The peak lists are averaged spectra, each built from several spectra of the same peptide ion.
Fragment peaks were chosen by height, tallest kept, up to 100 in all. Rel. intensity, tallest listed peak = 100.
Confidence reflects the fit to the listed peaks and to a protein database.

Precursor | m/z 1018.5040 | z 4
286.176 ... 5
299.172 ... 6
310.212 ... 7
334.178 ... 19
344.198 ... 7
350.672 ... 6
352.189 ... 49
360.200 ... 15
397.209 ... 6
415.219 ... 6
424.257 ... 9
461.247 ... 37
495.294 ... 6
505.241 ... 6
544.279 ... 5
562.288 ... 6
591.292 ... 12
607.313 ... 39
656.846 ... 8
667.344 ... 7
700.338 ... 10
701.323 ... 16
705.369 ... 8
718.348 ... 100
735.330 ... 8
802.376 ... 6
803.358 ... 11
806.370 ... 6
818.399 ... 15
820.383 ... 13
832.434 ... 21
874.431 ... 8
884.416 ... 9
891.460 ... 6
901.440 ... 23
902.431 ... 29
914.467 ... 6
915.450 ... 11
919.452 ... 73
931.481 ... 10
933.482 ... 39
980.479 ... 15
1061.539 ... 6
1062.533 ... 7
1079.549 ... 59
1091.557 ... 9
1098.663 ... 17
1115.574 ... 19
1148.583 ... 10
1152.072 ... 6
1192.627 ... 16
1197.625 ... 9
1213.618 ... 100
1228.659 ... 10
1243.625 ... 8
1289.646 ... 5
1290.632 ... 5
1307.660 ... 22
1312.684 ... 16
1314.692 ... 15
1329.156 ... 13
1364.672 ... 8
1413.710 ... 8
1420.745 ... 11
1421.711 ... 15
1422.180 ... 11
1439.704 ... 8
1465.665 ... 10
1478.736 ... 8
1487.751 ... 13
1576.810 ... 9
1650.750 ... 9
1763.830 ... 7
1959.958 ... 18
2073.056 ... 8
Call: LATEFSGNVPVLN(deam)AGDGSN(deam)QHPTQTLLDLFTIQETQGR
Estimated confidence: probable
Elemental formula: C176H276N48O63; Share of listed intensity explained: 49%; Protein match: Aspartate carbamoyltransferase catalytic subunit (pyrB, P0A786); Protein positions: 115-152; Species: Escherichia coli; Residues whose order the peaks leave open: L1-T3, S6-N8, P10-V11, G15-L26, F30-I32, Q33-E34, Q36-R38
Ions assigned: b3+ at 286.176 | PVL internal at 310.212 | y6-H2O++ at 350.672 | y3+ at 360.200 | b4-H2O+ at 397.209 | b4+ at 415.219 | y4+ at 461.247 | b5-H2O+ at 544.279 | b5+ at 562.288 | y6-H2O+ at 700.338 | y6-NH3+ at 701.323 | y6+ at 718.348 | b8-H2O+ at 802.376 | b8-NH3+ at 803.358 | b8+ at 820.383 | a9+ at 891.460 | b9-H2O+ at 901.440 | b9-NH3+ at 902.431 | y8-H2O+ at 914.467 | y8-NH3+ at 915.450 | b9+ at 919.452 | y9-H2O+ at 1061.539 | y9-H2O+ isotope at 1062.533 | y9+ at 1079.549 | b11+ at 1115.574 | y10+ at 1192.627 | b12+ at 1228.659 | y11-H2O+ at 1289.646 | y11-NH3+ at 1290.632 | y11+ at 1307.660 | y24++ at 1329.156 | y25++ at 1364.672 | y12+ at 1420.745 | y26++ at 1422.180

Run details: Material from Escherichia coli was analysed. The fragments were produced by HCD.